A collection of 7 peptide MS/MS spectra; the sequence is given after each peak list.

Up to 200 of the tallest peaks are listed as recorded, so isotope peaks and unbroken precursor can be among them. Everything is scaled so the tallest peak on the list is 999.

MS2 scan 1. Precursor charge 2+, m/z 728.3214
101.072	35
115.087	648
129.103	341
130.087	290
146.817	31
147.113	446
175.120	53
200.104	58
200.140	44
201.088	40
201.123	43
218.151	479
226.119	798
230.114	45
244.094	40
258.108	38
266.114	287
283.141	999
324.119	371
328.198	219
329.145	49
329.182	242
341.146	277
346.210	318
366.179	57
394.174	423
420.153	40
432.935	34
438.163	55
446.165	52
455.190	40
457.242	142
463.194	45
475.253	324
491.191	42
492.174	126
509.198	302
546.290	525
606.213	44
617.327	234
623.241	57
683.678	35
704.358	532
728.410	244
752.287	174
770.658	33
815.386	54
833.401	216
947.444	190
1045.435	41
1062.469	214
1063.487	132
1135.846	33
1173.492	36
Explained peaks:
m/z 101.072: imm. Q
m/z 129.103: y1-H2O+
m/z 130.087: y1-NH3+
m/z 147.113: y1+
m/z 200.104: QA internal
m/z 200.140: y2-H2O+
m/z 201.088: AE internal
m/z 201.123: y2-NH3+
m/z 218.151: y2+
m/z 226.119: PQ internal
m/z 230.114: SAA internal
m/z 244.094: QD internal
m/z 258.108: EQ internal
m/z 266.114: b3+
m/z 283.141: GPQ internal
m/z 328.198: y3-H2O+
m/z 329.145: AEQ internal
m/z 329.182: y3-NH3+
m/z 341.146: PQD internal
m/z 346.210: y3+
m/z 366.179: a4+
m/z 394.174: b4+
m/z 455.190: PQDN internal
m/z 457.242: y4-H2O+
m/z 475.253: y4+
m/z 491.191: b5-H2O+
m/z 492.174: b5-NH3+
m/z 509.198: b5+
m/z 546.290: y5+
m/z 606.213: b6-NH3+
m/z 617.327: y6+
m/z 623.241: b6+
m/z 704.358: y7+
m/z 752.287: b7+
m/z 815.386: y8-H2O+
m/z 833.401: y8+
m/z 947.444: y9+
m/z 1062.469: y10+
Plausible peptides:
#1 [Gln->pyro-Glu]-QGPQDNESAAEQAK (prob. 99%)
Share of listed intensity explained: 82%
Bonds covered: 11 of 13
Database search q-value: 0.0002

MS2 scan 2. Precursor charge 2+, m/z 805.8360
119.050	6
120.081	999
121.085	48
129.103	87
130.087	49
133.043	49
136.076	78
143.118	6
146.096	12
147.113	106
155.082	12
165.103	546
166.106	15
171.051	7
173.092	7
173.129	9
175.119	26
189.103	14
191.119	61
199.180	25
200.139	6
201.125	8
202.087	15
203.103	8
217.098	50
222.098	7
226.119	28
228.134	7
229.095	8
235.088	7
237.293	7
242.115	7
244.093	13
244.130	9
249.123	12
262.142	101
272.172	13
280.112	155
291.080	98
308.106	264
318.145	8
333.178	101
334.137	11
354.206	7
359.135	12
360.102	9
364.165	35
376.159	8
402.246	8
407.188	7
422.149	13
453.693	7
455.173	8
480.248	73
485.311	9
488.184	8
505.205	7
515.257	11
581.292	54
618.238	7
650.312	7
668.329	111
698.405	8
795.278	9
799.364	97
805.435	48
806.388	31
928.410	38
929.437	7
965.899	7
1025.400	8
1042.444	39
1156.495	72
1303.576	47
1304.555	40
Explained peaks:
m/z 120.081: imm. F
m/z 121.085: imm. F 13C
m/z 129.103: y1-H2O+
m/z 130.087: y1-NH3+
m/z 133.043: imm. C(cam)
m/z 147.113: y1+
m/z 229.095: NN internal
m/z 244.093: NE internal
m/z 244.130: y2-H2O+
m/z 249.123: TF internal
m/z 262.142: y2+
m/z 280.112: a2+
m/z 308.106: b2+
m/z 333.178: y3+
m/z 422.149: C[Carbamidomethyl]FN internal
m/z 455.173: b3+
m/z 480.248: y4+
m/z 505.205: FNNE internal
m/z 581.292: y5+
m/z 650.312: y6-H2O+
m/z 668.329: y6+
m/z 795.278: b6-NH3+
m/z 799.364: y7+
m/z 928.410: y8+
m/z 1042.444: y9+
m/z 1156.495: y10+
m/z 1303.576: y11+
Plausible peptides:
#1 FC[Carbamidomethyl]FNNEMSTFADK (prob. 99%)
Share of listed intensity explained: 65%
Bonds covered: 11 of 12
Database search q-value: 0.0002

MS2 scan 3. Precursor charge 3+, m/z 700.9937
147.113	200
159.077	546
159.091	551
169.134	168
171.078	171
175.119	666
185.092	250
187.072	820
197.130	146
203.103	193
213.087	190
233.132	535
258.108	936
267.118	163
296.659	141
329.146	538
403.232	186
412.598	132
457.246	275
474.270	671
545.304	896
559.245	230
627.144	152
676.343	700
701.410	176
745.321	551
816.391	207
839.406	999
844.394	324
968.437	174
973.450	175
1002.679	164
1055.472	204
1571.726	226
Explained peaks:
m/z 159.077: b2+
m/z 159.091: imm. W
m/z 175.119: y1+
m/z 185.092: TT-H2O internal
m/z 203.103: TT internal
m/z 403.232: y3+
m/z 457.246: y4-NH3+
m/z 474.270: y4+
m/z 545.304: y5+
m/z 559.245: b5+
m/z 676.343: y6+
m/z 745.321: b6+
m/z 839.406: y7+
m/z 844.394: b7+
m/z 968.437: y8+
m/z 1055.472: y9+
Plausible peptides:
#1 TGREDWVTTSEYMAAVER (prob. 99%)
Share of listed intensity explained: 59%
Bonds covered: 12 of 17
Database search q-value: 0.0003

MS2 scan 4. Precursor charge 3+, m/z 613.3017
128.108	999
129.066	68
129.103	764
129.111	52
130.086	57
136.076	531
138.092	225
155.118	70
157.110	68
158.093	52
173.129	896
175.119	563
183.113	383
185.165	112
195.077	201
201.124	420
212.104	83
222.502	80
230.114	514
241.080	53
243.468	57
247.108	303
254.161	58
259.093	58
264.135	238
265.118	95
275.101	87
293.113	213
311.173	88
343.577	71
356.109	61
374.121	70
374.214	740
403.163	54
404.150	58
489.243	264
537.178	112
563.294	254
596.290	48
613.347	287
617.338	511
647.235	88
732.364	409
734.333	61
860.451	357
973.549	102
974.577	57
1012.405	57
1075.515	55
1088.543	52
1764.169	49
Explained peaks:
m/z 136.076: imm. Y
m/z 157.110: y1-H2O+
m/z 158.093: y1-NH3+
m/z 173.129: a2+
m/z 175.119: y1+
m/z 183.113: b2-H2O+
m/z 201.124: b2+
m/z 212.104: TQ-H2O internal
m/z 230.114: TQ internal
m/z 241.080: EE-H2O internal
m/z 259.093: EE internal
m/z 265.118: YE-CO internal
m/z 275.101: YE-H2O internal
m/z 293.113: YE internal
m/z 311.173: b3-H2O+
m/z 356.109: EED-H2O internal
m/z 374.121: EED internal
m/z 374.214: y3+
m/z 489.243: y4+
m/z 617.338: y5+
m/z 732.364: y6+
m/z 973.549: y8+
Plausible peptides:
#1 VTQYEEDIKDKDAQR (prob. 99%)
Share of listed intensity explained: 56%
Bonds covered: 7 of 14
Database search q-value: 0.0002

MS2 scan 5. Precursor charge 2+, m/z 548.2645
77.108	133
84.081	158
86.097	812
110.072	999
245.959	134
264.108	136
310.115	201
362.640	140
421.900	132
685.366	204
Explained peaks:
m/z 86.097: imm. L/I
m/z 110.072: imm. H
m/z 310.115: b3+
m/z 685.366: y5+
Plausible peptides:
#1 DGHTYLYAR (prob. 90%)
Share of listed intensity explained: 73%
Bonds covered: 2 of 8
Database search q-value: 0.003

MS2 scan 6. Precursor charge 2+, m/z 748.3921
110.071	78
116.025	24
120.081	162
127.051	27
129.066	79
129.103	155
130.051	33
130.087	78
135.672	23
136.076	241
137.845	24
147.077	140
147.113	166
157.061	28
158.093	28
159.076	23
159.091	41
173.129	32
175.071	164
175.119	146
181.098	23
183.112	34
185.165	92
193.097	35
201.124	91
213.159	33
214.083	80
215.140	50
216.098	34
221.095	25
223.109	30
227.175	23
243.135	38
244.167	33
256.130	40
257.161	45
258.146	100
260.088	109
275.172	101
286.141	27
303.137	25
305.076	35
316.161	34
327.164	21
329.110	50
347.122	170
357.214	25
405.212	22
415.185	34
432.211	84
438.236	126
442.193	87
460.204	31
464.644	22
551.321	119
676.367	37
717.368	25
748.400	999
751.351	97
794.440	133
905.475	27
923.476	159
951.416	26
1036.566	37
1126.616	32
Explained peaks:
m/z 129.103: y1-H2O+
m/z 130.087: y1-NH3+
m/z 136.076: imm. Y
m/z 147.077: a2+
m/z 147.113: y1+
m/z 157.061: b2-H2O+
m/z 175.071: b2+
m/z 185.165: VL-CO internal
m/z 213.159: VL internal
m/z 214.083: b3-H2O+
m/z 215.140: LE-CO internal
m/z 227.175: LL internal
m/z 243.135: LE internal
m/z 257.161: y2-H2O+
m/z 258.146: y2-NH3+
m/z 260.088: SGD internal
m/z 275.172: y2+
m/z 286.141: GDL internal
m/z 329.110: b4-H2O+
m/z 347.122: b4+
m/z 357.214: SGVL internal
m/z 405.212: LYQ internal
m/z 432.211: a5+
m/z 438.236: y3+
m/z 442.193: b5-H2O+
m/z 460.204: b5+
m/z 551.321: y4+
m/z 794.440: y7+
m/z 905.475: y8-H2O+
m/z 923.476: y8+
m/z 1036.566: y9+
Plausible peptides:
#1 SSGDLLESGVLYQK (prob. 90%)
Share of listed intensity explained: 53%
Bonds covered: 9 of 13
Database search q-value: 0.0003

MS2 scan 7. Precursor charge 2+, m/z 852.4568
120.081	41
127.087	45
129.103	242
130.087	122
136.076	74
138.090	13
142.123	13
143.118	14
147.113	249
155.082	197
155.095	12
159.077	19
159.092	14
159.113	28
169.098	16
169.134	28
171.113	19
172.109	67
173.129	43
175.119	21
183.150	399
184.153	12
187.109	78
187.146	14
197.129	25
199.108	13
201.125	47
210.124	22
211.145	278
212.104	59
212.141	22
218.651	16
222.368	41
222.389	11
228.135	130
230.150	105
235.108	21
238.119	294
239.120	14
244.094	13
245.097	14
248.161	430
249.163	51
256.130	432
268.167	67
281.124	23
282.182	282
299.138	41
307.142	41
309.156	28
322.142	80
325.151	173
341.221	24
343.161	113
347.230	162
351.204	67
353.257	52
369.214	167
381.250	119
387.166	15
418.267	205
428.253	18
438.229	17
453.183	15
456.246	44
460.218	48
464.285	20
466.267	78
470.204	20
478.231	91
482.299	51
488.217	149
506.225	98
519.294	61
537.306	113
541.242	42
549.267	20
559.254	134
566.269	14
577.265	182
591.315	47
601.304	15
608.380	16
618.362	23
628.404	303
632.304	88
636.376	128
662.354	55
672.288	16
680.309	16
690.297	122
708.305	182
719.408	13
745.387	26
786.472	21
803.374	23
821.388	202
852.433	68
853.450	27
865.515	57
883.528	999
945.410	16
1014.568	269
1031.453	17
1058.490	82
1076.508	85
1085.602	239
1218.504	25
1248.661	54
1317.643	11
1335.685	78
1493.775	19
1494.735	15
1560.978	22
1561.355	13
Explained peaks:
m/z 127.087: PG-CO internal
m/z 129.103: y1-H2O+
m/z 130.087: y1-NH3+
m/z 136.076: imm. Y
m/z 143.118: AV-CO internal
m/z 147.113: y1+
m/z 155.082: PG internal
m/z 159.077: GT internal
m/z 171.113: AV internal
m/z 173.129: VT-CO internal
m/z 183.150: a2+
m/z 184.153: a2+ 13C
m/z 199.108: TP internal
m/z 201.125: VT internal
m/z 211.145: b2+
m/z 230.150: y2-H2O+
m/z 235.108: YA internal
m/z 238.119: PGT-H2O internal
m/z 239.120: PGT-H2O internal 13C
m/z 248.161: y2+
m/z 249.163: y2+ 13C
m/z 256.130: PGT internal
m/z 268.167: b3+
m/z 282.182: PIA internal
m/z 322.142: SYA internal
m/z 341.221: a4+
m/z 343.161: PGTS internal
m/z 347.230: y3+
m/z 351.204: b4-H2O+
m/z 369.214: b4+
m/z 381.250: PIAV internal
m/z 418.267: y4+
m/z 428.253: a5+
m/z 453.183: SYAM internal
m/z 456.246: b5+
m/z 466.267: PGTPI internal
m/z 482.299: PIAVT internal
m/z 506.225: PGTSY internal
m/z 537.306: PGTPIA internal
m/z 577.265: PGTSYA internal
m/z 601.304: b6-H2O+
m/z 628.404: y6+
m/z 786.472: y8+
m/z 803.374: b8-H2O+
m/z 821.388: b8+
m/z 865.515: y9-H2O+
m/z 883.528: y9+
m/z 1014.568: y10+
m/z 1058.490: b11-H2O+
m/z 1076.508: b11+
m/z 1085.602: y11+
m/z 1248.661: y12+
m/z 1493.775: y15+
Plausible peptides:
#1 IPGTSYAMPGTPIAVTK (prob. 99%)
Share of listed intensity explained: 73%
Bonds covered: 13 of 16
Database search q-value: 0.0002

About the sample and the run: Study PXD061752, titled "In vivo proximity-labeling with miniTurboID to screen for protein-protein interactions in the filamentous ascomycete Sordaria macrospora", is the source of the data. The sample under study is from Sordaria macrospora. Proteins were proteolysed with trypsin. What were the spectra measured on? Q Exactive HF. Fragments with a clear isotope pattern were recalculated as singly charged ions.